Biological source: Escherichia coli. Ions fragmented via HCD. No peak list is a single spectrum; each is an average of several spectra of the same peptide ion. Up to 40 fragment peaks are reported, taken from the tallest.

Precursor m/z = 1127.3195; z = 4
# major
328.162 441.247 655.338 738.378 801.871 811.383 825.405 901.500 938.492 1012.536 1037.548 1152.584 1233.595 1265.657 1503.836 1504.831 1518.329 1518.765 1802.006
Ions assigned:
y6	738.378
y7	825.405
y8	938.492
y9	1037.548
y10	1152.584
y11	1265.657
b5	441.247
b7	655.338
internal QAQ	328.162
Candidate peptides:
* AAGIQDVTYQTDQQTLILN[+0.9840]TATAYFN[+0.9840]VLNAIDVLSYTQAQK, speculative, 25%
* AAGIQDVTYQTDQQTLILNTATAYFN[+0.9840]VLN[+0.9840]AIDVLSYTQAQK, speculative, 15%
* AAGIQDVTYQTDQQTLILN[+0.9840]TATAYFNVLN[+0.9840]AIDVLSYTQAQK, speculative, 15%
* none of these, tentative, 45%